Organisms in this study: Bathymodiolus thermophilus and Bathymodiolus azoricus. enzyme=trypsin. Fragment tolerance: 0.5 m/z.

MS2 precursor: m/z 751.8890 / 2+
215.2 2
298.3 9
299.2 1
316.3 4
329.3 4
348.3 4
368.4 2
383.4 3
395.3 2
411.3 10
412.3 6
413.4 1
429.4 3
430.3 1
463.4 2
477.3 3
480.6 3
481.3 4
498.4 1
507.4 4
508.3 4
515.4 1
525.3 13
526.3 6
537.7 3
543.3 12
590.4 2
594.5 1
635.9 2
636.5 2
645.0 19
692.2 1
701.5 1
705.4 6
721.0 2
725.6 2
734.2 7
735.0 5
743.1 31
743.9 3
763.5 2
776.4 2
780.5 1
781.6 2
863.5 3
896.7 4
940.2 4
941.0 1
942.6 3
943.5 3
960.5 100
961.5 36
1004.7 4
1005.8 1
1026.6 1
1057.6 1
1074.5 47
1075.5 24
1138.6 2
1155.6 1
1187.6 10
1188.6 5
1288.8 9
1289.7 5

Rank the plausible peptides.
TLTINPSADLESNK
Certainty: 0.99

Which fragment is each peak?
298.3 (b3-H2O), 316.3 (b3), 348.3 (y3), 411.3 (b4-H2O), 429.4 (b4), 477.3 (y4), 525.3 (b5-H2O), 537.7 (y10++), 543.3 (b5), 645.0 (y12++), 705.4 (y6), 743.1 (p-H2O++), 863.5 (y8), 942.6 (y9-H2O), 943.5 (y9-NH3), 960.5 (y9), 961.5 (y9 isotope), 1026.6 (b10), 1074.5 (y10), 1075.5 (y10 isotope), 1138.6 (b11-NH3), 1155.6 (b11), 1187.6 (y11), 1188.6 (y11 isotope), 1288.8 (y12), 1289.7 (y12 isotope)

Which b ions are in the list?
b3, b4, b5, b10 and b11.

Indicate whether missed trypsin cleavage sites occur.
Missed cleavages: none.

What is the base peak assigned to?
Identity of m/z 960.5: y9 - the last 9 residues (PSADLESNK), charge 1+.

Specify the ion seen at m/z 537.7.
The ion observed at m/z 537.7 is y10++. It represents the last 10 residues (NPSADLESNK), charge 2+.